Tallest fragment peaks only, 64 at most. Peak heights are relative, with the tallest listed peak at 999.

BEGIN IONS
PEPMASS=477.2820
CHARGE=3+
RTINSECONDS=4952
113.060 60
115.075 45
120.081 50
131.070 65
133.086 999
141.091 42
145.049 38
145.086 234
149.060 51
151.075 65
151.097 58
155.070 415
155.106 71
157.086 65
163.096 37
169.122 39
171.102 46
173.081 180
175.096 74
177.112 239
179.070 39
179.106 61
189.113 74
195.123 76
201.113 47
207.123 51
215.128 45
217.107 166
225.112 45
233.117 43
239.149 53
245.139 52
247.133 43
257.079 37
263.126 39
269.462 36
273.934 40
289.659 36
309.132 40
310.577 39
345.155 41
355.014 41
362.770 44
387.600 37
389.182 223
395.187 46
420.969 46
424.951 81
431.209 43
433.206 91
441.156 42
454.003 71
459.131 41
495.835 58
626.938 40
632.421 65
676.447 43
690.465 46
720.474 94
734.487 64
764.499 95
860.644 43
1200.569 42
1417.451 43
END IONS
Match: unidentified
Neutral mass: 1428.824 Da

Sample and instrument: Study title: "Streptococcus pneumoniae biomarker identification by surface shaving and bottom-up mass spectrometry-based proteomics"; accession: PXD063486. Organism(s): Streptococcus pneumoniae. Experimental condition: strain: CCUG 17113; material: intact cells (surface-shaved peptides); medium: Columbia agar with 5% horse blood; time: 18 h (stationary phase); extract: trypsin surface shaving; method: Orbitrap Fusion Lumos, DDA. The proteins were cleaved with trypsin.